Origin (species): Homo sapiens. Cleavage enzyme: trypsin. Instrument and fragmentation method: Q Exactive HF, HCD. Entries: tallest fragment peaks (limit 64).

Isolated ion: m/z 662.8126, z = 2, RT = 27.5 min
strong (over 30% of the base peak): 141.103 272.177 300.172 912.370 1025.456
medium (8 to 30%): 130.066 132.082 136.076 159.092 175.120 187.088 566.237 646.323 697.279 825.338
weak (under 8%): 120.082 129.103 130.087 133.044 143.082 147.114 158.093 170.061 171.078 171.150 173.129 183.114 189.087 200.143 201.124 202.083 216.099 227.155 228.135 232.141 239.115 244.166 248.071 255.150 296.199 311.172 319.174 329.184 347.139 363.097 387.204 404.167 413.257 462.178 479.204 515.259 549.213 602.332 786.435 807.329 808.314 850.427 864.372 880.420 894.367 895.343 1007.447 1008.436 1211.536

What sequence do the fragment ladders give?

Since the precursor at m/z 662.8126 has charge 2+, its neutral mass is 1323.611 Da.

y series, C-terminal end first, starting from the mass of water plus a proton (19.018):
y1 175.120: +156.102 = R
y2 232.141: +57.021 = G
y3 319.174: +87.033 = S
y4 479.204: +160.030 = C(+57.02)
y5 566.237: +87.033 = S
y6 697.279: +131.042 = M
y7 825.338: +128.059 = Q
y8 912.370: +87.032 = S
y9 1025.456: +113.086 = L/I
y10 1211.536: +186.080 = W
Going from the last y ion to the whole peptide (MH+): 113.08 = L/I

Reading the b ions from the N-terminus, with a proton (1.007) as the start:
b2 300.172: +299.165 = a gap that fits L/I + W (order open)
b3 413.257: +113.085 = L/I

The sequence assigned to this spectrum is IWLSQMSC[+57.0215]SGR, and its computed mass is 1323.606 Da. These steps cannot tell L from I.

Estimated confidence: almost certain
Peak annotations: Imm-C(cam) at 133.044 | y1-17 at 158.093 | Imm-W at 159.092 | int(LS-28) at 173.129 | y1 at 175.120 | int(LS-18) at 183.114 | int(LS) at 201.124 | int(SQ) at 216.099 | y2 at 232.141 | int(SC[+57.0215]) at 248.071 | a2 at 272.177 | b2 at 300.172 | int(LSQ-18) at 311.172 | y3 at 319.174 | int(LSQ) at 329.184 | int(SQM) at 347.139 | int(WLS) at 387.204 | y7-18^2 at 404.167 | b3 at 413.257 | y4-17 at 462.178 | y4 at 479.204 | y5-17 at 549.213 | y5 at 566.237 | y6 at 697.279 | y7-18 at 807.329 | y7-17 at 808.314 | y7 at 825.338 | y8-18 at 894.367 | y8-17 at 895.343 | y8 at 912.370 | y9-18 at 1007.447 | y9-17 at 1008.436 | y9 at 1025.456 | y10 at 1211.536